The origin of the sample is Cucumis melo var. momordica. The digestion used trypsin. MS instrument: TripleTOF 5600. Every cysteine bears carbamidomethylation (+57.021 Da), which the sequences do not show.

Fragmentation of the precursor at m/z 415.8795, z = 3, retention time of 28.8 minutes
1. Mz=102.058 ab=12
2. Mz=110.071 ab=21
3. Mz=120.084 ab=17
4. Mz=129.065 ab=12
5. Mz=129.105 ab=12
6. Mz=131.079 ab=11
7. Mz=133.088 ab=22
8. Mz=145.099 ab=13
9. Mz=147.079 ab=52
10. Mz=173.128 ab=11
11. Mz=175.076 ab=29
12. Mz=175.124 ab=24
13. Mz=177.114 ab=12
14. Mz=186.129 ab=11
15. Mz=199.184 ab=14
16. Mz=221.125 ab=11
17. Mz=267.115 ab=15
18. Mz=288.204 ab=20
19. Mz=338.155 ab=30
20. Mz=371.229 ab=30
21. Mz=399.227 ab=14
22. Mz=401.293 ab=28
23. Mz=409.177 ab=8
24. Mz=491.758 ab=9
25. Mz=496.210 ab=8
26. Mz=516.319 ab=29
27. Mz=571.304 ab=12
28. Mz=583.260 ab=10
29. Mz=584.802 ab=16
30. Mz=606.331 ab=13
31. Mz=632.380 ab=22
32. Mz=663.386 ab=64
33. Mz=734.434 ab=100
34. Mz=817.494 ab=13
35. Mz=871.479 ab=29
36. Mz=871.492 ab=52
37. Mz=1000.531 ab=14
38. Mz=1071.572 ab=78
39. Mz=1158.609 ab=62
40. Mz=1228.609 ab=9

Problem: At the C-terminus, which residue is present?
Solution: Arginine (R).

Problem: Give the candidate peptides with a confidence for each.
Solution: SSAEHAFDILR
Match probability: 99%
Next best: none

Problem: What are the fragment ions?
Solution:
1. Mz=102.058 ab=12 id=none
2. Mz=110.071 ab=21 id=imm(H)
3. Mz=120.084 ab=17 id=imm(F)
4. Mz=129.065 ab=12 id=none
5. Mz=129.105 ab=12 id=none
6. Mz=131.079 ab=11 id=none
7. Mz=133.088 ab=22 id=none
8. Mz=145.099 ab=13 id=none
9. Mz=147.079 ab=52 id=a2
10. Mz=173.128 ab=11 id=none
11. Mz=175.076 ab=29 id=b2
12. Mz=175.124 ab=24 id=y1
13. Mz=177.114 ab=12 id=none
14. Mz=186.129 ab=11 id=none
15. Mz=199.184 ab=14 id=none
16. Mz=221.125 ab=11 id=none
17. Mz=267.115 ab=15 id=none
18. Mz=288.204 ab=20 id=y2
19. Mz=338.155 ab=30 id=none
20. Mz=371.229 ab=30 id=none
21. Mz=399.227 ab=14 id=none
22. Mz=401.293 ab=28 id=y3
23. Mz=409.177 ab=8 id=none
24. Mz=491.758 ab=9 id=y8-H2O^2
25. Mz=496.210 ab=8 id=none
26. Mz=516.319 ab=29 id=y4
27. Mz=571.304 ab=12 id=none
28. Mz=583.260 ab=10 id=b6
29. Mz=584.802 ab=16 id=none
30. Mz=606.331 ab=13 id=none
31. Mz=632.380 ab=22 id=none
32. Mz=663.386 ab=64 id=y5
33. Mz=734.434 ab=100 id=y6
34. Mz=817.494 ab=13 id=none
35. Mz=871.479 ab=29 id=y7
36. Mz=871.492 ab=52 id=none
37. Mz=1000.531 ab=14 id=y8
38. Mz=1071.572 ab=78 id=y9
39. Mz=1158.609 ab=62 id=y10
40. Mz=1228.609 ab=9 id=none

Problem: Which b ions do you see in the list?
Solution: b2 and b6.

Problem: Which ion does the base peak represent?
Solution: At m/z 734.434: y6, corresponding to the last 6 residues (AFDILR), charge 1+.